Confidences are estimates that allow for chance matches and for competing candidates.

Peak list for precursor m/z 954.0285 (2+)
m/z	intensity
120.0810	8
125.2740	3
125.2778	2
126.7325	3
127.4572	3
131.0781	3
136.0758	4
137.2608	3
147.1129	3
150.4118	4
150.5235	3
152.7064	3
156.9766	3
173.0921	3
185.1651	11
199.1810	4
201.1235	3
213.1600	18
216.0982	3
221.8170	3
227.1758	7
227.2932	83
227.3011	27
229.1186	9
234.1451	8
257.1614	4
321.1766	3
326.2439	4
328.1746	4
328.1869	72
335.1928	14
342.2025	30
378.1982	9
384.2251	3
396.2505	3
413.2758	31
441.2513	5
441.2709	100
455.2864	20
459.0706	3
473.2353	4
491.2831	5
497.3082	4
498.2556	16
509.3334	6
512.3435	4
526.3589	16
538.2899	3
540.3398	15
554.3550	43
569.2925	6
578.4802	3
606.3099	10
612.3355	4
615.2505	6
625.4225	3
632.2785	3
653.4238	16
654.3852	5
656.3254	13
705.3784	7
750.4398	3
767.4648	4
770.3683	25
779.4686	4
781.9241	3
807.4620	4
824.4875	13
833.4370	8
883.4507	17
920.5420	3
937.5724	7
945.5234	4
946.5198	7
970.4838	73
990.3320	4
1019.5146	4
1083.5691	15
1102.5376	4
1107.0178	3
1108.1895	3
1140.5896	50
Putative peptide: VLDLIVNGISINSAYTSK
Confidence in the match: confident, 99%
Other candidates: n/a
PTMs: none; Chemical formula: C85H143N21O28; Calculated monoisotopic mass: 1906.0411 Da; Precursor mass error: +0.7 ppm; Matched intensity: 69%; Bond coverage: 16 of 17
Annotation:
441.2709 → b4
970.4838 → y9
328.1869 → b3
1140.5896 → y11
554.3550 → b5
413.2758 → a4
342.2025 → internal LDL
770.3683 → y7
455.2864 → internal LDLI
213.1600 → b2
883.4507 → y8
653.4238 → b6
526.3589 → a5
498.2556 → y4
1083.5691 → y10
335.1928 → y3
824.4875 → b8
656.3254 → y6
185.1651 → a2
229.1186 → internal LD
234.1451 → y2
227.1758 → internal LI
937.5724 → b9
569.2925 → y5
326.2439 → internal LIV
945.5234 → parent-NH3++
767.4648 → b7
807.4620 → b8-NH3
136.0758 → immonium Y
199.1810 → internal LI-CO
920.5420 → b9-NH3
750.4398 → b7-NH3
384.2251 → internal IVNG
201.1235 → internal IS
147.1129 → y1
781.9241 → y15-NH3++

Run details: Sampled organism(s): Homo sapiens. Proteolytic enzyme: trypsin. Instrument used: Orbitrap Exploris 480. Fragmentation used: HCD.